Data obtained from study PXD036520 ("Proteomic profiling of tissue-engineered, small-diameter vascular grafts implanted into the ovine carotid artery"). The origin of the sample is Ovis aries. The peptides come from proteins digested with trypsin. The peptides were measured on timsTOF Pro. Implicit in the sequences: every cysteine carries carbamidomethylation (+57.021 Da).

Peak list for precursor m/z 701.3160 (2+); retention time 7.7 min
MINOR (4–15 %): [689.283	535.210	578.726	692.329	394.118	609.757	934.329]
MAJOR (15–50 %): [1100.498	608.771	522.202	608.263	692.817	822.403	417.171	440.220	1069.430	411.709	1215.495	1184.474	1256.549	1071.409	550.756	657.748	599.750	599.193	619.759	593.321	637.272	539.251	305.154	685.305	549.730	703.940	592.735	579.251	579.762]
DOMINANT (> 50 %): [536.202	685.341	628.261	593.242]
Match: SVDDYHGCHLAK
P(correct): 99%
Not ruled out: none close
PTMs: only the fixed ones; Elemental formula: C59H88N18O20S; Calculated monoisotopic mass: 1400.6143 Da; Error: +2.2 ppm; Matched intensity: 46%; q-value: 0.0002; Observed mass: 1400.617 Da; Residues the ladder does not order: S1-V2, D4-Y5, G7-C8
Peak labels:
mz,ion
536.20,b9++
685.34,y6
628.26,b11++
1100.50,y9
608.26,y10++
822.40,y7
411.71,y7++
1184.47,b10
1071.41,b9
550.76,y9++
599.75,y10-NH3++
592.74,b10++
934.33,b8